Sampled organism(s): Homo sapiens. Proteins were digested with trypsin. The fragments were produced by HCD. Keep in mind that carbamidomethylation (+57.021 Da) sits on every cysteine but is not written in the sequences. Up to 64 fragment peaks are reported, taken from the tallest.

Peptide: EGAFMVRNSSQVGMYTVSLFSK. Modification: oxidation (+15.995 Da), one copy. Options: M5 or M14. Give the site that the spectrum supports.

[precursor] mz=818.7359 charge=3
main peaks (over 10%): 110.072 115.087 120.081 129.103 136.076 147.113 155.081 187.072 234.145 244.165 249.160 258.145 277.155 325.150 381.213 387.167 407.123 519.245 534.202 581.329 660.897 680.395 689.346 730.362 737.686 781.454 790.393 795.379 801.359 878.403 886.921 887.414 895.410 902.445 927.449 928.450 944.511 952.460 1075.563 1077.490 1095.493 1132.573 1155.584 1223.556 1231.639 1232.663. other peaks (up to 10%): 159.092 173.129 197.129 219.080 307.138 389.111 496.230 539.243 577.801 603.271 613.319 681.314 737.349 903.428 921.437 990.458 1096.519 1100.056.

The answer is M5, corresponding to EGAFM[Oxidation]VRNSSQVGMYTVSLFSK. M5, not M14, is consistent with y9 at 1075.563, y10 at 1132.573 and b11 at 1223.556.

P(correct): 99%
Fragment ions:
imm. F 120.08
y1-H2O 129.10
imm. Y 136.08
y1 147.11
b2 187.07
y2 234.15
y3 381.21
b4-H2O 387.17
b5-H2O 534.20
b10-H2O++ 539.24
y5 581.33
b11-H2O++ 603.27
y6 680.40
b13-H2O++ 681.31
y7 781.45
b8 921.44
y8 944.51
b9-H2O 990.46
y9 1075.56
b10-H2O 1077.49
b10 1095.49
y10 1132.57
b11 1223.56
y11 1231.64